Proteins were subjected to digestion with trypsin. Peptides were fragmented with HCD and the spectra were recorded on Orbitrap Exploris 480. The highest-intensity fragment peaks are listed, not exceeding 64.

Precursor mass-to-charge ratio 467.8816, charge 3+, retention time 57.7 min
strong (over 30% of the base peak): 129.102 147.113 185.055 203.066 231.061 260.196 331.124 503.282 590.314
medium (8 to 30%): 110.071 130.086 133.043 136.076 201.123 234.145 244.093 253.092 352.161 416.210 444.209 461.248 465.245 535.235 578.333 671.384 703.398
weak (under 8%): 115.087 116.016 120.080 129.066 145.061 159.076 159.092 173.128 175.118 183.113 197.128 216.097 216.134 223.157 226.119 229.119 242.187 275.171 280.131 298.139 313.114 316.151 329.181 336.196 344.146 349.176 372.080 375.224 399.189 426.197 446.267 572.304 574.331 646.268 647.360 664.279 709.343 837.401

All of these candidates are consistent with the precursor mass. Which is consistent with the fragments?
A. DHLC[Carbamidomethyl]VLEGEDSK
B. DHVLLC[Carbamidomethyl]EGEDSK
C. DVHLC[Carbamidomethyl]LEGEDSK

Chosen: B (DHVLLC[Carbamidomethyl]EGEDSK).

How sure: 0.99
Ion assignments:
- y1 +K, 147.113
- y2 +S, 234.145
- y3 +D, 349.176
- y5 +GE, 535.235
- y6 +E, 664.279
- b2 +DH, 253.092
- b3 +V, 352.161
- b4 +L, 465.245
- b5 +L, 578.333
- y1-H2O, 129.102
- y1-NH3, 130.086
- y2-H2O, 216.134
- y6-H2O, 646.268
- immonium H, 110.071
- immonium C(cam), 133.043